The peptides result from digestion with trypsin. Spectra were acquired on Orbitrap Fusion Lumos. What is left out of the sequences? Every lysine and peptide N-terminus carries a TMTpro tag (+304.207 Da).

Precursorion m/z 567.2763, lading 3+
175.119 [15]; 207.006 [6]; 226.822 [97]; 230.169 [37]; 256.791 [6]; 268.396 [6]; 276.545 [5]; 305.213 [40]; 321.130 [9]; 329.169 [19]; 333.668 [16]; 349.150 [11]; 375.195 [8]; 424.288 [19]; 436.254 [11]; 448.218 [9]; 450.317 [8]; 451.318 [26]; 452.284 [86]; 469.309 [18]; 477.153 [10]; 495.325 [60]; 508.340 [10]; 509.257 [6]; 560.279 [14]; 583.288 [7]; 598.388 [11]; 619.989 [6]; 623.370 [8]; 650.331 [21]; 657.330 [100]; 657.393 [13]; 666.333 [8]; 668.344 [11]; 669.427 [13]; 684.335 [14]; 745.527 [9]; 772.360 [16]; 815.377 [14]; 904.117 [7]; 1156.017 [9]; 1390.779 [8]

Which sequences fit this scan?
MM[Oxidation]TMLDPANAER (prob. 0.85) or MMTM[Oxidation]LDPANAER (prob. 0.10)
The site of the modification is ambiguous.

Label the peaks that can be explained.
175.119 = y1; 305.213 = intact tag; 329.169 = y6++; 375.195 = y3; 436.254 = b1; 560.279 = y5; 583.288 = b2; 657.330 = y6; 666.333 = b3-H2O; 684.335 = b3; 772.360 = y7; 815.377 = b4

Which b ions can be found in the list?
b1, b2, b3 and b4.

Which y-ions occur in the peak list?
y1, y3, y5, y6 and y7.

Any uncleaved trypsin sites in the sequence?
No missed cleavages.